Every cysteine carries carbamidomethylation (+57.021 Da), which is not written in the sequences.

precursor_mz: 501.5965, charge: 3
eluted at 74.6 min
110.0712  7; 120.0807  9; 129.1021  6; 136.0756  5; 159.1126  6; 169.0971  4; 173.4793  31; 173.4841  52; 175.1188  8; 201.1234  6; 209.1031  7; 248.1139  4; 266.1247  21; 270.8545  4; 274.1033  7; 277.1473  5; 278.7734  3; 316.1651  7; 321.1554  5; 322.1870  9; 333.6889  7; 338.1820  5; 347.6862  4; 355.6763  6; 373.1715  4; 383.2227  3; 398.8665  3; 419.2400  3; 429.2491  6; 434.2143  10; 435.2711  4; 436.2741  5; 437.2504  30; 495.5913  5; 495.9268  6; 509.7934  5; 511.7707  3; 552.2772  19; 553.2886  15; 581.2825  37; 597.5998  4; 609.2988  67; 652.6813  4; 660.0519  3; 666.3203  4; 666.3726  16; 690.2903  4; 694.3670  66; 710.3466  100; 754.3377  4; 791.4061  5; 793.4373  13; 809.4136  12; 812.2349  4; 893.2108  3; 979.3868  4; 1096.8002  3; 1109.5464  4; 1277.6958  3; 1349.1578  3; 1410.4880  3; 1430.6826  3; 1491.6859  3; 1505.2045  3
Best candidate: AGHPAFLVTGDVYR
Reliability: 0.99
Modifications: none | Precursor error: -0.1 ppm | Backbone bonds with an ion: 10 of 13 | From protein: phenylalanine--tRNA ligase (CHLRE_02g079600v5, A0A2K3E0H7) | Organism: Chlamydomonas reinhardtii | Precursor neutral mass: 1501.768 Da | Stretches of unproven order: A1-H3, P4-A5
Peak annotations: 110.07 Imm-H, 120.08 Imm-F, 136.08 Imm-Y, 169.10 PA internal, 175.12 y1, 201.12 VT internal, 248.11 b3-H2O, 266.12 b3, 274.10 TGD internal, 316.17 PAF internal, 321.16 y2-NH3, 338.18 y2, 347.69 b7++, 355.68 y6++, 373.17 VTGD internal, 419.24 y3-H2O, 429.25 PAFL internal, 434.21 b5, 437.25 y3, 495.59 precursor-H2O+++, 495.93 precursor-H2O+++ isotope, 552.28 y4, 553.29 a6, 581.28 b6, 609.30 y5, 666.37 a7, 694.37 b7, 710.35 y6, 791.41 y7-H2O, 793.44 b8, 809.41 y7

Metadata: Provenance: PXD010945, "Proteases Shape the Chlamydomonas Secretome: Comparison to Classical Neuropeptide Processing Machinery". The biological material was derived from Chlamydomonas reinhardtii. Sample details: material: soluble secretome of mating gametes; extract: SDS-PAGE gel slice, tryptic digest. enzyme=trypsin. The mass spectrometer used was Orbitrap Fusion, with HCD as the fragmentation method.